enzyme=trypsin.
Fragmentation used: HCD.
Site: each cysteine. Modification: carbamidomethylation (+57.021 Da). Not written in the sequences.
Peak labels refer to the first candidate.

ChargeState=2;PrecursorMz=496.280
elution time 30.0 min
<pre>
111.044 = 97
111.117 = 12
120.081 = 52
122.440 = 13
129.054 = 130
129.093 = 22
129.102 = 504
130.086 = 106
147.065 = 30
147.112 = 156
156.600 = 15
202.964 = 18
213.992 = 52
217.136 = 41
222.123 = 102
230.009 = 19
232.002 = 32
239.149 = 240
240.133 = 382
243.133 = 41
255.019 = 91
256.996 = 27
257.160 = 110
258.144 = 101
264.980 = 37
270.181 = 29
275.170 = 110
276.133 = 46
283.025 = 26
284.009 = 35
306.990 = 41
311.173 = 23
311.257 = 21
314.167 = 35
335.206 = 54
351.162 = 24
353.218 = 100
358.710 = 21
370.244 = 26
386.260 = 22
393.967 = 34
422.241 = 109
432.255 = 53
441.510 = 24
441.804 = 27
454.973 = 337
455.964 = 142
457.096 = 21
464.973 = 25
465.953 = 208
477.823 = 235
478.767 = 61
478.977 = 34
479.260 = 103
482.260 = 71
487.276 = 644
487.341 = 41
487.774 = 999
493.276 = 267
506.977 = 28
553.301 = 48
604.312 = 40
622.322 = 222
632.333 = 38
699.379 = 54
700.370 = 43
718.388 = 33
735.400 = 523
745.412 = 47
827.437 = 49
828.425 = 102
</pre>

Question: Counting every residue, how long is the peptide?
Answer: It contains 8 residues.

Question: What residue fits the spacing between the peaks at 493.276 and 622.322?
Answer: The step is 129.046; glutamate (E) has residue mass 129.043 and matches it.

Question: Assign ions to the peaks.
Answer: {"147.11": "y1 +K", "275.17": "y2 +Q", "422.24": "y3 +F", "493.28": "y4 +A", "622.32": "y5 +E", "735.40": "y6 +L", "432.26": "y7 2+ +K", "257.16": "b2 +QK", "370.24": "b3 +L", "129.10": "y1-H2O", "130.09": "y1-NH3", "258.14": "y2-NH3", "604.31": "y5-H2O", "239.15": "b2-H2O", "240.13": "b2-NH3", "353.22": "b3-NH3", "482.26": "b4-NH3", "553.30": "b5-NH3", "699.38": "b6-H2O", "700.37": "b6-NH3", "827.44": "b7-H2O", "828.43": "b7-NH3", "487.28": "precursor-H2O 2+", "243.13": "internal LE", "276.13": "internal FQ", "314.17": "internal LEA", "120.08": "Imm-F"}

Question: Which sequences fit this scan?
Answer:
  QKLEAFQK	99%